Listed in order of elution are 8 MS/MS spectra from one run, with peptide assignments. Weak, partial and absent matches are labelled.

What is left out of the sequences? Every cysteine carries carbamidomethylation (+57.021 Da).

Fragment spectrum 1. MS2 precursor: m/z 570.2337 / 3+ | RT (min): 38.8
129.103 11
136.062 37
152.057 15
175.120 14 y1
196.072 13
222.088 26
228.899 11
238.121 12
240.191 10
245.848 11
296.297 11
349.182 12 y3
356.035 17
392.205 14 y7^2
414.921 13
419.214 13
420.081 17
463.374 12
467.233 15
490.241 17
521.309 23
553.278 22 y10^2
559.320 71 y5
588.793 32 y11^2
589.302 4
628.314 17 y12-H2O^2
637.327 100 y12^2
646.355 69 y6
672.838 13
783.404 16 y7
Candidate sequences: {"S[+79.9663]TS[+79.9663]PAGQHHSPISSR": "moderate", "ST[+79.9663]S[+79.9663]PAGQHHSPISSR": "very low", "S[+79.9663]T[+79.9663]SPAGQHHSPISSR": "very low"}
Same sequence; the site is what is uncertain.
Taxon: Homo sapiens
Observed mass: 1707.679 Da

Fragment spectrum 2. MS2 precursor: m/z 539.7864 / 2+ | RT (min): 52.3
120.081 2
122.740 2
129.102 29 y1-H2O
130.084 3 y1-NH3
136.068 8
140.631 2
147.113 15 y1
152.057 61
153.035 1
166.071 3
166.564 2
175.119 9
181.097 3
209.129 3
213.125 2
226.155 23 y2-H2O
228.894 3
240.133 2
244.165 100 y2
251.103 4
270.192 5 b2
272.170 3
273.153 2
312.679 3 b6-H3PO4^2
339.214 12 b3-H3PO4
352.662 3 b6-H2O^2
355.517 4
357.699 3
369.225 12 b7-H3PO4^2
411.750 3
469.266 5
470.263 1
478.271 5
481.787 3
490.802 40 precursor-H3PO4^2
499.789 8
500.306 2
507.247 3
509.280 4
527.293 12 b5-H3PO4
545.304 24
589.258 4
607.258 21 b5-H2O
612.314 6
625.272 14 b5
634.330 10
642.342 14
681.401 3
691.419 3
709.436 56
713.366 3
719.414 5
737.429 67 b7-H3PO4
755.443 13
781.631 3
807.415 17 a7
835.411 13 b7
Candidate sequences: {"RLS[+79.9663]STPLPK": "moderate", "RLSS[+79.9663]TPLPK": "very low", "RLSST[+79.9663]PLPK": "very low"}
Same sequence; the site is what is uncertain.
Taxon: Homo sapiens
Observed mass: 1077.558 Da

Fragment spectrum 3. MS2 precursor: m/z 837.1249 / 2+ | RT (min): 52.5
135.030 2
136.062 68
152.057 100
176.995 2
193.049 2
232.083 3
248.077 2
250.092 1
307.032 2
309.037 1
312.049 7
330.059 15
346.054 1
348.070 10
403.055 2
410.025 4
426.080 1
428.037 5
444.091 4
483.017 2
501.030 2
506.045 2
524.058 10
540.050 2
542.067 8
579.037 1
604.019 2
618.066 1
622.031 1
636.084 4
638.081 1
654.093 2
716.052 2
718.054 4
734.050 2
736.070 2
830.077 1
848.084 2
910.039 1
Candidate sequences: none found
Observed mass: 1672.235 Da

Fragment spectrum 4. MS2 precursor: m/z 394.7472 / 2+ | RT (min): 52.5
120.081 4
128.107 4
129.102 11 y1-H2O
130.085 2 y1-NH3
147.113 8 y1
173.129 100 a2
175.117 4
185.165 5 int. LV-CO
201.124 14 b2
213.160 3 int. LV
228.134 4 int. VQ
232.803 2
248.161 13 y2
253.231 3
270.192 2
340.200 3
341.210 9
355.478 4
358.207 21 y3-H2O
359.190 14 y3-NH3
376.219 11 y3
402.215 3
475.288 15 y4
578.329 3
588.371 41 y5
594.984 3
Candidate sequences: {"SLLVQTK": "high"}
Elemental formula: C35H65N9O11
Mass error: -0.6 ppm
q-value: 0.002
Taxon: Homo sapiens
Observed mass: 787.480 Da

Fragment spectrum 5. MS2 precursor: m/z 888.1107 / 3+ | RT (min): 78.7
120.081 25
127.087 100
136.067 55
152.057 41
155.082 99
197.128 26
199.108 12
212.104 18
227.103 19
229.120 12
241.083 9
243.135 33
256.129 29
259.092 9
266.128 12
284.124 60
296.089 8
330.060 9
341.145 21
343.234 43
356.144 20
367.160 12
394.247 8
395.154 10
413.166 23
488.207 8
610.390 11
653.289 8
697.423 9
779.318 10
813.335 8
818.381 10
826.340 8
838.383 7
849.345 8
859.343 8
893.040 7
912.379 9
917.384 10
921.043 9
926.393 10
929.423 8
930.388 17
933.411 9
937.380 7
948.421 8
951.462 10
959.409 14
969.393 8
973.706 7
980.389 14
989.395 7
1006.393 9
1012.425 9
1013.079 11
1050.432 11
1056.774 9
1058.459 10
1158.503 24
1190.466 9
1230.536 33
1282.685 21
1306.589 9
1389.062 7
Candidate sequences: unassigned
Observed mass: 2661.310 Da

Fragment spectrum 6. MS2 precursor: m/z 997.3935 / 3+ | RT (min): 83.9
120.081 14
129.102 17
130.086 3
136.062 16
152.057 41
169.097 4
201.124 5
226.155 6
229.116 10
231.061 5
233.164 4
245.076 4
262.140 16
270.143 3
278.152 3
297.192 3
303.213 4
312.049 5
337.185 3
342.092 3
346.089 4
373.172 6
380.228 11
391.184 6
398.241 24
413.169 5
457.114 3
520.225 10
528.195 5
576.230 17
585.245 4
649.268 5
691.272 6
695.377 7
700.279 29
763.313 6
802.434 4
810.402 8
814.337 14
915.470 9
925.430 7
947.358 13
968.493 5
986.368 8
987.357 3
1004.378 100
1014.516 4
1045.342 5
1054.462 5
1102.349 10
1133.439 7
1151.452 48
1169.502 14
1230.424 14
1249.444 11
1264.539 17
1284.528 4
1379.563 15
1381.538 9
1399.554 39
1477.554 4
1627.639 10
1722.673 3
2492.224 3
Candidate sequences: unknown
Observed mass: 2989.159 Da

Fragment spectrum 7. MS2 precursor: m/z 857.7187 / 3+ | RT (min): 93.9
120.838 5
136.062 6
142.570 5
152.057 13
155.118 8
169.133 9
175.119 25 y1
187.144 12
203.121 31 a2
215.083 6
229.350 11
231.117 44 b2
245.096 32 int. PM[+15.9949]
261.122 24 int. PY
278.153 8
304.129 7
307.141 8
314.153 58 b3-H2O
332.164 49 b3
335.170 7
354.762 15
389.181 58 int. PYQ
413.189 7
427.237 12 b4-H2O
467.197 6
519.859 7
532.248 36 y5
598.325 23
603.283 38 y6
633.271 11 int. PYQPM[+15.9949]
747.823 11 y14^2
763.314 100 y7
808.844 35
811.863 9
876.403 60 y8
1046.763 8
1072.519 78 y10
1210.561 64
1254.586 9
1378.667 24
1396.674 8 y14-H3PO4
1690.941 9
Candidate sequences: {"VMTIPYQPM[+15.9949]PASS[+79.9663]PVICAGGQDR": "moderate", "VMTIPYQPM[+15.9949]PAS[+79.9663]SPVICAGGQDR": "very low"}
Same sequence; the site is what is uncertain.
Taxon: Homo sapiens
Observed mass: 2570.134 Da

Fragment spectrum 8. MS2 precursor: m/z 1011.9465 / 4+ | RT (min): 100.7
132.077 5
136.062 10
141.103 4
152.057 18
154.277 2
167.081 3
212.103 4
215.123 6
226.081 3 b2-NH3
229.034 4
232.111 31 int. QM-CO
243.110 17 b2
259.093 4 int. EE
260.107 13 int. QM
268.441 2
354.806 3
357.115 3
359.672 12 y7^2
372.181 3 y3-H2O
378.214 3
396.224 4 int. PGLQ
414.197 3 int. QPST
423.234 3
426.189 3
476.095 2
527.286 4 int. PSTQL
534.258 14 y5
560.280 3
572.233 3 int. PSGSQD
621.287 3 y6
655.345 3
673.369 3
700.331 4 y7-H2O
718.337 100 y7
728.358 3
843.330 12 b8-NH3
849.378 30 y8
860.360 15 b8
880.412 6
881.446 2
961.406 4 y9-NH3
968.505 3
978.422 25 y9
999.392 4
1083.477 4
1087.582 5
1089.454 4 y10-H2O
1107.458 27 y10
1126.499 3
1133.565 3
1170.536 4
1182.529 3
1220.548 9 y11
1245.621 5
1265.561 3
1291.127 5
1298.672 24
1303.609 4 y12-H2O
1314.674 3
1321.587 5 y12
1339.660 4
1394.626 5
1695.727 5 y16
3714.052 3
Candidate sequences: {"NQMGDSNISS[+79.9663]PGLQPSTQLSNLGSTETLEEMPSGSQDK": "low", "NQMGDSNISSPGLQPS[+79.9663]TQLSNLGSTETLEEMPSGSQDK": "very low", "NQMGDSNISSPGLQPSTQLS[+79.9663]NLGSTETLEEMPSGSQDK": "very low", "NQMGDSNIS[+79.9663]SPGLQPSTQLSNLGSTETLEEMPSGSQDK": "very low"}
Same sequence; the site is what is uncertain.
Taxon: Homo sapiens
Observed mass: 4043.757 Da

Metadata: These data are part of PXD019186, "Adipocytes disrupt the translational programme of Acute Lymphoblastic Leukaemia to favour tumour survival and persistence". The sample was prepared from Homo sapiens. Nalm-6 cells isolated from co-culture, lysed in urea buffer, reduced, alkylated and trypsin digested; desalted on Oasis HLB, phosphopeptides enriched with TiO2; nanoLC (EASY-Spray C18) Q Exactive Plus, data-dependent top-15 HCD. The sample: strain: Nalm-6; material: leukaemia cells isolated from co-culture; health: acute lymphoblastic leukaemia; medium: RPMI 1640 with 10% FBS; extract: phosphopeptides (TiO2 enrichment). Enzyme used for proteolysis: trypsin.